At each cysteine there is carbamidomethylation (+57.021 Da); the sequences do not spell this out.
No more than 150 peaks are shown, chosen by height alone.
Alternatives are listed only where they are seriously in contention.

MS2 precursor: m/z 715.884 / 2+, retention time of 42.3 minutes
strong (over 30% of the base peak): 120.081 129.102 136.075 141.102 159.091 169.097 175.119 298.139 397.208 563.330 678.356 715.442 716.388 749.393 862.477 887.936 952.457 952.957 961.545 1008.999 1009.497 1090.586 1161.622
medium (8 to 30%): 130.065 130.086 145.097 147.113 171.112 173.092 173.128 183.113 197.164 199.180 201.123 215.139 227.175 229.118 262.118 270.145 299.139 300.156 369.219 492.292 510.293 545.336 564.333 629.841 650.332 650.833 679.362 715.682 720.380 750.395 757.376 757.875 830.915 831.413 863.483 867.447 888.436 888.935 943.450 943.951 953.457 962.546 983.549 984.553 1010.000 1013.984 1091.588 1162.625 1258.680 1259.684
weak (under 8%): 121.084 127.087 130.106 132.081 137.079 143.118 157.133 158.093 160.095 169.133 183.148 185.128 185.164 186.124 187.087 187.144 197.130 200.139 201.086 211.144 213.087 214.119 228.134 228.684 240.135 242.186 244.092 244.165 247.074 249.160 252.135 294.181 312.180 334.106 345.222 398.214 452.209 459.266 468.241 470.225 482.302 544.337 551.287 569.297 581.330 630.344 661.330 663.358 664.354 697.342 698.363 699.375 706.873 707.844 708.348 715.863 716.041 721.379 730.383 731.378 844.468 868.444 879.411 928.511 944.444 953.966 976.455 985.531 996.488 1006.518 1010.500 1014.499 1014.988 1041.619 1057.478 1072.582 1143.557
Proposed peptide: ATPAEVLAN[+0.9840]AFGLR (prob. 0.99)
PTMs: deamidation on N9
Formula: C64H103N17O20
Intensity explained: 42%
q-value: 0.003
Neutral mass: 1429.753 Da
Residues the ladder does not order: A1-T2
Annotation:
120.081: imm(F)
121.084: imm(F) M+1
145.097: a2
158.093: y1-17
173.092: b2
175.119: y1
252.135: b3-18
270.145: b3
298.139: PAE internal
300.156: AEV internal
345.222: y3
397.208: PAEV internal
398.214: PAEV internal M+1
452.209: b5-18
470.225: b5
492.292: y4
510.293: PAEVL internal
551.287: b6-18
563.330: y5
564.333: y5 M+1
569.297: b6
581.330: PAEVLA internal
629.841: y12^2
630.344: y12^2 M+1
661.330: y6-17
678.356: y6
679.362: y6 M+1
706.873: precursor-18^2
749.393: y7
750.395: y7 M+1
862.477: y8
863.483: y8 M+1
961.545: y9
962.546: y9 M+1
1072.582: y10-18
1090.586: y10
1091.588: y10 M+1
1143.557: b12
1161.622: y11
1162.625: y11 M+1
1258.680: y12
1259.684: y12 M+1

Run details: Protease: trypsin. Measured on Q Exactive HF (HCD).